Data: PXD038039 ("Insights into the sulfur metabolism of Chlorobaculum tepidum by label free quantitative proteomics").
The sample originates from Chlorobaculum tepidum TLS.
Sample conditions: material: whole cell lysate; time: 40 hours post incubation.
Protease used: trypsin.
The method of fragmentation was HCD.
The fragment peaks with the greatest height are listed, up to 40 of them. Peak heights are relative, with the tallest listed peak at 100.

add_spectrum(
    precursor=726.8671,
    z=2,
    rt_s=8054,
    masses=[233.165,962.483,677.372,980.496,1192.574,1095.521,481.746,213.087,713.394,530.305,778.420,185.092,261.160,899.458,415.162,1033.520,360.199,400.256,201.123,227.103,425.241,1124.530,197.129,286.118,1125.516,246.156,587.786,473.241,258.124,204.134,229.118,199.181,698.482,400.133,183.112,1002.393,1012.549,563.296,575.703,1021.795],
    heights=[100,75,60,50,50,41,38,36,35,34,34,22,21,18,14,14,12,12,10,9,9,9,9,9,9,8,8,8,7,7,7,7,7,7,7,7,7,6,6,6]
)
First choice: FIPDW[+15.9949]TFGINAR
Assignment confidence: 90%
Close rivals: none found
Calculated mass: 1451.7197 Da; Share of listed intensity explained: 73%; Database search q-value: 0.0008; Source protein: Sulfur oxidation protein SoxB (soxB, Q8KDM5); Location: 286-297; Neutral mass: 1451.720 Da
Marked peaks: 185.092 = int PD-CO, 213.087 = int PD, 233.165 = a2, 246.156 = y2, 261.160 = b2, 360.199 = y3, 415.162 = int PDW[+15.9949], 473.241 = b4, 481.746 = y8-H2O++, 530.305 = y5, 587.786 = y10-H2O++, 677.372 = y6, 778.420 = y7, 962.483 = y8-H2O, 980.496 = y8, 1095.521 = y9, 1192.574 = y10